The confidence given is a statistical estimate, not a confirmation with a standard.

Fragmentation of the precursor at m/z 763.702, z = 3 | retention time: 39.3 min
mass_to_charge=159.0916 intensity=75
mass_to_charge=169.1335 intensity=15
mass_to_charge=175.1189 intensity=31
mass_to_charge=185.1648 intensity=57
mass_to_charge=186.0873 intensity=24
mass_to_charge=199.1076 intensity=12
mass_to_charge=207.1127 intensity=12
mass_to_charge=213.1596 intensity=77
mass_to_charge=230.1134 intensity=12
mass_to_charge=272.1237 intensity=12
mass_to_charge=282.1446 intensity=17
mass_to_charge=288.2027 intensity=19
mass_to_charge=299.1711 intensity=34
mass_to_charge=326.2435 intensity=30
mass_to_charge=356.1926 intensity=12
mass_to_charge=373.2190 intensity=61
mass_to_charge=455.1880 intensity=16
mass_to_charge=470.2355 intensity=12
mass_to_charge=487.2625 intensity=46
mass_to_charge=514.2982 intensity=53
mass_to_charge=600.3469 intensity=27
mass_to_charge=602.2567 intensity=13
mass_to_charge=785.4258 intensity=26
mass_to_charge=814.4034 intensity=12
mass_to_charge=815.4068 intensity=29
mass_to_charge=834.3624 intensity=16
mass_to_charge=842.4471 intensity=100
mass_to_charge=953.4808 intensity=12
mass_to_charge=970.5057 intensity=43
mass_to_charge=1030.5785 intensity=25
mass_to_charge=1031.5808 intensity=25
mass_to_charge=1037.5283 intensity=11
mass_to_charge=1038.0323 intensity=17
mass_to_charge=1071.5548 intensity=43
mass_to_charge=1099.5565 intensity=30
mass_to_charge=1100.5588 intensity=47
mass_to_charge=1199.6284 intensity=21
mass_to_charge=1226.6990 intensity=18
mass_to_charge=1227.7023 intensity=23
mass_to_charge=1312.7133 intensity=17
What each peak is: 175.1189 is y(1) +R, 373.2190 is y(3) +PT, 487.2625 is y(4) +N, 600.3469 is y(5) +I, 785.4258 is y(7) +GQ, 842.4471 is y(8) +G, 970.5057 is y(9) +Q, 1071.5548 is y(10) +T, 834.3624 is b(9), 356.1926 is y(3)-NH3, 470.2355 is y(4)-NH3, 953.4808 is y(9)-NH3, 602.2567 is b(7)-H2O, 207.1127 is a(2), 186.0873 is internal-QG, 199.1076 is internal-PT, 230.1134 is internal-TQ, 299.1711 is internal-GQI, 159.0916 is imm W
Potential peptides:
  FSGDGGVVDPTWTQGGQINPTR - 90%
PTMs: none; Chemical formula: C99H149N29O34; Theoretical neutral mass: 2288.0822 Da; Bonds covered: 9 of 21; Species: Aliivibrio salmonicida; Order taken from the database: F1-D9, P10-W12, G16-Q17, P20-T21

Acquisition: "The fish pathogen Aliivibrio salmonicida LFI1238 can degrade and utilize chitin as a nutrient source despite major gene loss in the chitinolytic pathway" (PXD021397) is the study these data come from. The specimen is from Aliivibrio salmonicida LFI1238. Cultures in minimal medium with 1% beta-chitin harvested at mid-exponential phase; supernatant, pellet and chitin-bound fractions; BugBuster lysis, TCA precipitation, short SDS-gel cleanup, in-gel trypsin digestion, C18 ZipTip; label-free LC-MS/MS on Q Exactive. Digestion: trypsin. The mass spectrometer used was Q Exactive, with HCD as the fragmentation method.